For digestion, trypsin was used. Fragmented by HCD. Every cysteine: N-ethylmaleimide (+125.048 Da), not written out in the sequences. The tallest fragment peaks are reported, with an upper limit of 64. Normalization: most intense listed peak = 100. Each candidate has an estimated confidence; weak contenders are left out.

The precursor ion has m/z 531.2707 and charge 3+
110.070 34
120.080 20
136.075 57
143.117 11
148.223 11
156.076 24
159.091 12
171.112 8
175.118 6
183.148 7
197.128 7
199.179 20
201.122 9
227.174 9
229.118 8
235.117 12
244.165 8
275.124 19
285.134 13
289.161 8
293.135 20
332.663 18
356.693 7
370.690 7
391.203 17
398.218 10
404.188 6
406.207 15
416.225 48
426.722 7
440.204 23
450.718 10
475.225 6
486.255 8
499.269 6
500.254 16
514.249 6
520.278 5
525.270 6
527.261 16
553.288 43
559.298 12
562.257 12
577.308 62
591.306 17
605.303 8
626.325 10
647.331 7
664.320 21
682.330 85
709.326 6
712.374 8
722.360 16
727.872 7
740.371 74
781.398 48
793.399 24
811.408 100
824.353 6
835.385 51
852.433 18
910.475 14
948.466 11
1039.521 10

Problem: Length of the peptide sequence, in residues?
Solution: 14 residues long.

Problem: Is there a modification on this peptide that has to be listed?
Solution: No.

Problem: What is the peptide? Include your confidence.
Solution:
1) HPITAGYAVELFHH, probability 99%

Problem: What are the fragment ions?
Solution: y1 = 156.08, y2 = 293.14, y3 = 440.20, y4 = 553.29, y5 = 682.33, y6 = 781.40, y6^2 = 391.20, y7 = 852.43, y7^2 = 426.72, y13^2 = 727.87, b2 = 235.12, b6 = 577.31, b6^2 = 289.16, b7 = 740.37, b7^2 = 370.69, b8 = 811.41, b8^2 = 406.21, b9 = 910.48, b10 = 1039.52, y2-18 = 275.12, y5-18 = 664.32, y5-18^2 = 332.66, b6-18 = 559.30, b7-18 = 722.36, b8-18 = 793.40, a7 = 712.37, prec-18^3 = 525.27, AV-28 internal = 143.12, AV internal = 171.11, VE-28 internal = 201.12, VE internal = 229.12, FH internal = 285.13, LFH internal = 398.22, ELFH internal = 527.26, imm(H) = 110.07, imm(F) = 120.08, imm(Y) = 136.08